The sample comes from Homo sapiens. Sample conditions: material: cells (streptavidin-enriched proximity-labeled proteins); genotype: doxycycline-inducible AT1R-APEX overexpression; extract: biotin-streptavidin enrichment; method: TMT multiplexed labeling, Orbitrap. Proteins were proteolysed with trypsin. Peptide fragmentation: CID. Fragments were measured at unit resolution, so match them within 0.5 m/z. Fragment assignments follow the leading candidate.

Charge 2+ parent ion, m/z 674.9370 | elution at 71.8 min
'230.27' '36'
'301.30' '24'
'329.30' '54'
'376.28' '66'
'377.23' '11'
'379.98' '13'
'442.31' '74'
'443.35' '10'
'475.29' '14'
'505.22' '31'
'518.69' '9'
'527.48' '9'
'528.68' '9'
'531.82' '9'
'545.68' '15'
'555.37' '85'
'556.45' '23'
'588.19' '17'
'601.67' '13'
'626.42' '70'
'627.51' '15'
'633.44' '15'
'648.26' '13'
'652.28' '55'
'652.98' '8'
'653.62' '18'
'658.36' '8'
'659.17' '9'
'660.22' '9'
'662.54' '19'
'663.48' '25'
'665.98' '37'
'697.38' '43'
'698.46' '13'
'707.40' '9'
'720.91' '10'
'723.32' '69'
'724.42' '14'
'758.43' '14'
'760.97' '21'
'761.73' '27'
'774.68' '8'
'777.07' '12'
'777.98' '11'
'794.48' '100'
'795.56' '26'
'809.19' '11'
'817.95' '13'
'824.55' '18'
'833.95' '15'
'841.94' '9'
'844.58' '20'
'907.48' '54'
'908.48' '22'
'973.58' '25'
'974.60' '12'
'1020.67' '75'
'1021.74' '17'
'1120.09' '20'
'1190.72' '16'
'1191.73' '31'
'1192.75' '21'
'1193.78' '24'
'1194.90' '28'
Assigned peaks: 301.30 is a1; 329.30 is b1; 376.28 is y1; 377.23 is y1 13C; 442.31 is b2; 443.35 is b2 13C; 626.42 is y3 or b4; 665.98 is precursor-H2O++; 723.32 is y4; 724.42 is y4 13C; 907.48 is y6; 908.48 is y6 13C; 973.58 is b7; 974.60 is b7 13C; 1020.67 is y7; 1021.74 is y7 13C
Interpretation: [+229.1629]-VLSPPHIK[+229.1629] (90%)
Chemical formula: C58[13C]8H111N13[15N]2O14
Precursor error: -3.7 ppm
Bonds covered: 4 of 7
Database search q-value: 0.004
Source protein: Ubiquitin-associated protein 1 (UBAP1, Q9NZ09)
Location: 144-151